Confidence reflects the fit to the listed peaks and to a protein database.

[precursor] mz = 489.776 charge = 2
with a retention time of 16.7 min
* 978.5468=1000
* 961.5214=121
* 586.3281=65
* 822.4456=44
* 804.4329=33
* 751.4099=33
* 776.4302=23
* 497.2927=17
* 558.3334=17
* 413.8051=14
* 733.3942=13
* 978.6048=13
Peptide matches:
  RASISAFAR (probable)
Modified residues: none
Theoretical neutral mass: 977.5407 Da
Matched intensity: 86%
Bonds covered: 5 of 8
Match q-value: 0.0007
Protein match: TonB-dependent receptor (CCNA_00615, A0A0H3C5V2)
Neutral mass: 977.537 Da
Residues the ladder does not order: S3-A6
Identified fragments:
558.3334,a6
586.3281,b6
733.3942,b7
751.4099,y7
804.4329,b8
822.4456,y8
978.5468,prec

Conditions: The sample derives from Caulobacter vibrioides NA1000. Conditions of this sample: strain: NA1000; medium: PYE. The protease used was trypsin. The data come from timsTOF Pro.